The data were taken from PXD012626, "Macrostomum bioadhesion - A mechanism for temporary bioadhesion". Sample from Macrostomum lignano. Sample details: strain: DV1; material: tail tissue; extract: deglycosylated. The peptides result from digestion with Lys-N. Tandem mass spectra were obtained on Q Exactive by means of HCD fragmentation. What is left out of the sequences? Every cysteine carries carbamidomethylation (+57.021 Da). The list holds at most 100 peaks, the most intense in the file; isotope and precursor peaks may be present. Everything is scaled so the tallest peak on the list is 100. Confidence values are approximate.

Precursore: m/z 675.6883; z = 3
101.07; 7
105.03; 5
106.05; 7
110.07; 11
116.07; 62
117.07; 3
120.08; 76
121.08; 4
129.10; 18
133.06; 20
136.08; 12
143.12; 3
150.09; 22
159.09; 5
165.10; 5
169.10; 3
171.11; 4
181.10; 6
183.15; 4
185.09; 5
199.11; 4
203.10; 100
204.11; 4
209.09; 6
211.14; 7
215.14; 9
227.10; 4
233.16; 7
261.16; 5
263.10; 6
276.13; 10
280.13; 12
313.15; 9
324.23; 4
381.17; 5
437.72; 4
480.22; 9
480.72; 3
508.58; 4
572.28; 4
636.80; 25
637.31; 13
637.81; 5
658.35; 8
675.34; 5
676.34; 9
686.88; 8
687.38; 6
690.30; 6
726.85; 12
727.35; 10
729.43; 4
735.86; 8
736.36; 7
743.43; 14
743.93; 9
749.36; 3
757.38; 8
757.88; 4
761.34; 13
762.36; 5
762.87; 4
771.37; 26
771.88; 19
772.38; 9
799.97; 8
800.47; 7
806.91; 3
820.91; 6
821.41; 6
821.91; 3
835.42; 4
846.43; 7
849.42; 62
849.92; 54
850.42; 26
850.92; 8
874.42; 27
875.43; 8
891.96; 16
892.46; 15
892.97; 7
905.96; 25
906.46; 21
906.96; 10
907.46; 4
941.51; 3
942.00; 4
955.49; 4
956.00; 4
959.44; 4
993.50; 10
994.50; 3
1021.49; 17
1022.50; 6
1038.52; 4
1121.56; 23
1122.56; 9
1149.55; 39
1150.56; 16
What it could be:
1) MRRVDGEDIAEPTAVGLVP, probability 99%
Elemental formula: C86H145N25O29S | Intensity explained: 39% | Bond coverage: 10 of 18 | Cleavage: one end was not made by the enzyme
Fragment assignments: 116.07 -> y1 | 215.14 -> y2 | 658.35 -> b5 | 959.44 -> b8 | 480.22 -> b8(2+) | 572.28 -> b10(2+) | 636.80 -> b11(2+) | 735.86 -> b13(2+) | 771.37 -> b14(2+) | 820.91 -> b15(2+) | 849.42 -> b16(2+) | 905.96 -> b17(2+) | 955.49 -> b18(2+) | 726.85 -> b13-H2O(2+) | 762.36 -> b14-H2O(2+) | 117.07 -> y1 isotope | 480.72 -> b8(2+) isotope | 637.31 -> b11(2+) isotope | 637.81 -> b11(2+) 2nd isotope | 727.35 -> b13-H2O(2+) isotope | 736.36 -> b13(2+) isotope | 762.87 -> b14-H2O(2+) isotope | 771.88 -> b14(2+) isotope | 772.38 -> b14(2+) 2nd isotope | 821.41 -> b15(2+) isotope | 821.91 -> b15(2+) 2nd isotope | 849.92 -> b16(2+) isotope | 850.42 -> b16(2+) 2nd isotope | 850.92 -> b16(2+) 3rd isotope | 906.46 -> b17(2+) isotope | 906.96 -> b17(2+) 2nd isotope | 907.46 -> b17(2+) 3rd isotope | 956.00 -> b18(2+) isotope